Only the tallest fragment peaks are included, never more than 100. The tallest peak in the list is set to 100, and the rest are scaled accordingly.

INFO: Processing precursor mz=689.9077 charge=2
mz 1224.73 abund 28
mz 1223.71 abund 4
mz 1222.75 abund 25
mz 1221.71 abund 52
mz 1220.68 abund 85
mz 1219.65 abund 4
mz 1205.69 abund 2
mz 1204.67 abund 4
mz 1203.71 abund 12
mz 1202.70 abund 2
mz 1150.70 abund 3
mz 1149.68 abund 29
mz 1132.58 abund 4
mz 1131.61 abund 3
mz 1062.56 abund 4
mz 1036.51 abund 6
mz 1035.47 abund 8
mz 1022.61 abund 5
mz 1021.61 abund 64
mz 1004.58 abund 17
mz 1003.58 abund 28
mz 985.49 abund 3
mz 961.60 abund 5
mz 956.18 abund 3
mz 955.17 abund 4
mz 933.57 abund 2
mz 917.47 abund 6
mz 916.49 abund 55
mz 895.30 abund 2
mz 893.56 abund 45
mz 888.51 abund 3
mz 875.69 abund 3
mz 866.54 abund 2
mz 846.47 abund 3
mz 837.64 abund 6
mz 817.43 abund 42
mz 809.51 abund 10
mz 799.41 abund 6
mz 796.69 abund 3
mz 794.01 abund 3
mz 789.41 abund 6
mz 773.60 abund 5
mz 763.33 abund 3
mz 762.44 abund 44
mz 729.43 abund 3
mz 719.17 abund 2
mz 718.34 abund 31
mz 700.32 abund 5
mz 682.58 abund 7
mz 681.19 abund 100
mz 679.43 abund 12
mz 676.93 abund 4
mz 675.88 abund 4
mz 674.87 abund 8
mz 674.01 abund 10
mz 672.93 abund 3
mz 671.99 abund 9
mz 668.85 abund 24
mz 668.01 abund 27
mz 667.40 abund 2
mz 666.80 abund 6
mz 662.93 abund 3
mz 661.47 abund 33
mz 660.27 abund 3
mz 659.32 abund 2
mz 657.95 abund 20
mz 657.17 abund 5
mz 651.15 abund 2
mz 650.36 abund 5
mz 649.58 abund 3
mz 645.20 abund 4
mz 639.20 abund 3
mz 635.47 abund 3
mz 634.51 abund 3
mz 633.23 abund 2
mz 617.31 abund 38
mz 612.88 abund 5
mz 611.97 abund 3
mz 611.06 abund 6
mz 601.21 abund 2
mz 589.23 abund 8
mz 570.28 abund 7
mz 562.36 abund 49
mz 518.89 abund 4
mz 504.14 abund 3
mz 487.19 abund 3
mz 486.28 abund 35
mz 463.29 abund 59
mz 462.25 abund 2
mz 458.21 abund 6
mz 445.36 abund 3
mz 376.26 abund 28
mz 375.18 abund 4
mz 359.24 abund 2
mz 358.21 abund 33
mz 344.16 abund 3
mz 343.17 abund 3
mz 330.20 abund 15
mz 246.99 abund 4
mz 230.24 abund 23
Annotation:
376.26  y1
463.29  y2
562.36  y3
661.47  y4
762.44  y5
893.56  y6
1021.61  y7
358.21  b1
486.28  b2
617.31  b3
718.34  b4
817.43  b5
916.49  b6
1003.58  b7
445.36  y2-H2O
700.32  b4-H2O
799.41  b5-H2O
985.49  b7-H2O
330.20  a1
458.21  a2
589.23  a3
789.41  a5
888.51  a6
681.19  prec-H2O++
487.19  b2 isotope
719.17  b4 isotope
763.33  y5 isotope
917.47  b6 isotope
1022.61  y7 isotope
Candidate sequences:
* [+229.1629]-QQMTVVSK[+229.1629] - 99%
Modifications: a TMT 6/10/11-plex tag on the N-terminus and a TMT 6/10/11-plex tag on K8 | Chemical formula: C54[13C]8H109N13[15N]2O17S | Precursor error: -3.4 ppm | Explained intensity: 56% | Protein match: Aminomethyltransferase (Amt, Q5XI85) | Location: 384-391 | Taxon: Rattus norvegicus | Measured neutral mass: 1377.801 Da | Order taken from the database: none

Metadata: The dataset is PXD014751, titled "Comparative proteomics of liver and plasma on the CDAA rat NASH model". The sample material stems from Rattus norvegicus. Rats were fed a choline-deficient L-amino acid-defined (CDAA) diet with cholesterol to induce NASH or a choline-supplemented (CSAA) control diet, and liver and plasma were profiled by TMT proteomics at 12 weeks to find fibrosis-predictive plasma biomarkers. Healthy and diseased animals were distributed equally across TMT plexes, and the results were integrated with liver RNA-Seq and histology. Recorded for this sample: strain: Han Wistar (RjHan:WI); time: 12 weeks on diet; diet: CDAA and CSAA animals mixed in one TMT plex. Protein digestion was performed with trypsin. Spectra from Orbitrap Fusion Lumos, fragmentation method CID. Fragment masses are of low resolution, good to about 0.5 m/z.